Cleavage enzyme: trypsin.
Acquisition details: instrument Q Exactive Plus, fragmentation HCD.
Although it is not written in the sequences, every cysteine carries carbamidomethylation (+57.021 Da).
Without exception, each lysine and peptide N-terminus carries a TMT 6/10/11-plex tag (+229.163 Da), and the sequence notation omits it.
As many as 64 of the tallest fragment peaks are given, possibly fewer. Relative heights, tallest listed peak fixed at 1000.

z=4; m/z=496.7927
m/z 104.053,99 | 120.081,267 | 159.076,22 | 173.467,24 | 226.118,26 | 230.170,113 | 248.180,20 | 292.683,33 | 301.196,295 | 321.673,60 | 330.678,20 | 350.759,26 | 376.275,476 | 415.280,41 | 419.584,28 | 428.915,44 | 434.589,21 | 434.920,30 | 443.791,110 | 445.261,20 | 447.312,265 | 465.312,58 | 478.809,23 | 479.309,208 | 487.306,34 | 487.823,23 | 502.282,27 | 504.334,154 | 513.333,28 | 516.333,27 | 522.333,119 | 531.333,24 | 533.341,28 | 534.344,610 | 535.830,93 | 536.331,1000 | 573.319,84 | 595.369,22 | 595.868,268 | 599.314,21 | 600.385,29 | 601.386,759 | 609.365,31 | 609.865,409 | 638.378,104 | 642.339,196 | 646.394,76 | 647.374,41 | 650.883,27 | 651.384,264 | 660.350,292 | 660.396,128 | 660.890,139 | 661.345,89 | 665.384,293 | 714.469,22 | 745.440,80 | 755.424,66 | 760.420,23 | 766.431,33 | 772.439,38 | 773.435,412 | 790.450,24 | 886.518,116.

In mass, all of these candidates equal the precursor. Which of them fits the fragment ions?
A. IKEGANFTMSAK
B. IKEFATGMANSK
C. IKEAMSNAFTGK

A, which is IKEGANFTMSAK. The matched b and y ions number 11 for A, 3 for B and 4 for C.

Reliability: secure
Ions assigned: 104.053: imm. M, 120.081: imm. F, 159.076: int. SA, 230.170: tag ion, 350.759: b2^2, 376.275: y1, 415.280: b3^2, 443.791: b4^2, 447.312: y2, 479.309: b5^2, 487.306: int. KE, 516.333: y3-H2O, 534.344: y3, 536.331: b6^2, 609.865: b7^2, 647.374: y4-H2O, 651.384: b8-H2O^2, 665.384: y4, 760.420: b10-H2O^2, 766.431: y5
Likely also present: NTGASLLPQK, charge 3, m/z 496.31; its peaks: 445.261: b2, 502.282: b3, 504.334: y2, 573.319: b4, 601.386: y3, 660.350: b5, 714.469: y4, 773.435: b6, 886.518: b7